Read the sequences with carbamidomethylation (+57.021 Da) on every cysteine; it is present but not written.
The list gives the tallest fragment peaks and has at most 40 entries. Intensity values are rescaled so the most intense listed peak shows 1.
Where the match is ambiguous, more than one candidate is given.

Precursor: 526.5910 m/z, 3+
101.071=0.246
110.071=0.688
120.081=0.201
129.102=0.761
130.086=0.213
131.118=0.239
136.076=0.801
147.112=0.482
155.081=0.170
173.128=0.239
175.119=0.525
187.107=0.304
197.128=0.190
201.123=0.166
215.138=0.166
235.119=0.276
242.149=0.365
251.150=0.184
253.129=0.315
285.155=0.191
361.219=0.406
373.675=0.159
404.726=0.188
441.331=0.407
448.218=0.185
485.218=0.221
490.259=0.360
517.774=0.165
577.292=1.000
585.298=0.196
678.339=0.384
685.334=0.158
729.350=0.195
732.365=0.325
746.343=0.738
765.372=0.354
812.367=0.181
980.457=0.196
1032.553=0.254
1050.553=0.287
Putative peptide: LSM(+15.99)HISQSTSESVR [0.99]
Modifications: oxidation on M3; Backbone bonds with an ion: 10 of 13; Protein match: protein-arginine deiminase (padi2, A0A8M2BJD0); Organism: Danio rerio; Measured neutral mass: 1576.751 Da; Order not shown by the fragments: L1-S2, M3-H4, S12-V13
Fragment ions:
577.292: y5+
110.071: imm H
175.119: y1+
361.219: y3+
678.339: y6+
490.259: y4+
765.372: y7+
101.071: imm Q
173.128: a2+
485.218: b4+
980.457: y9+
201.123: b2+
685.334: b6+

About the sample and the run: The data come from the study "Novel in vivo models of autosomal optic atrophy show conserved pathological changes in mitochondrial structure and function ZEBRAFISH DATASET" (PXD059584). The sample comes from Danio rerio. Sample conditions: material: larval heads. Peptides were produced with trypsin as the protease. The mass spectrometer was Q Exactive. Multiply charged fragments may be listed at their singly charged m/z, since the data were charge-deconvoluted.